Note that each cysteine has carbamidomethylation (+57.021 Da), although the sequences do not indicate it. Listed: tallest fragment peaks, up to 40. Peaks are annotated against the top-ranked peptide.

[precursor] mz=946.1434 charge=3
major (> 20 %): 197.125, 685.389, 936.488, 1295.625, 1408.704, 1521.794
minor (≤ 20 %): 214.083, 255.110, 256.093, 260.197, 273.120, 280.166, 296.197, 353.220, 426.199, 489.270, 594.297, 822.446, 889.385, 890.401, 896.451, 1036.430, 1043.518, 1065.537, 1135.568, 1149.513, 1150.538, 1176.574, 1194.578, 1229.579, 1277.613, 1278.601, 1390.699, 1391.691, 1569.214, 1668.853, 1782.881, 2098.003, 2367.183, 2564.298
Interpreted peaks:
260.20 y2
489.27 y4
685.39 y6
822.45 y7
936.49 y8
1065.54 y9
1194.58 y10
1295.63 y11
1408.70 y12
1521.79 y13
1668.85 y14
2564.30 y23
273.12 b3
1176.57 y10-H2O
1277.61 y11-H2O
1278.60 y11-NH3
1390.70 y12-H2O
1391.69 y12-NH3
255.11 b3-H2O
256.09 b3-NH3
1150.54 b12-H2O
296.20 internal PVV
353.22 internal PVVG
426.20 internal PVND
Proposed peptide: NGTPVVGLNDSNFLITEENHPVNDLK, 99%
PTMs: none; Formula: C123H194N34O43; Theoretical neutral mass: 2835.4039 Da; Precursor mass error: +1.6 ppm; Cleavages seen: 12 of 25; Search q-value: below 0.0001; Precursor neutral mass: 2835.408 Da

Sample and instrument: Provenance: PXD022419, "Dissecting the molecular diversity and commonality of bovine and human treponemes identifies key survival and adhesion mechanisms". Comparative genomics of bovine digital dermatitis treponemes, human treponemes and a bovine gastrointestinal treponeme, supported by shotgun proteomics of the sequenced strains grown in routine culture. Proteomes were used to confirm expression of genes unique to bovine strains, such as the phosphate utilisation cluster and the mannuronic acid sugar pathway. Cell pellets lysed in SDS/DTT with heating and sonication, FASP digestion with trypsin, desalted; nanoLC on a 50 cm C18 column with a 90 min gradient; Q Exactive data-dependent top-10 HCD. Sample conditions: organism: Treponema phagedenis; material: cell pellet. Cleaved with trypsin. Acquired on Q Exactive.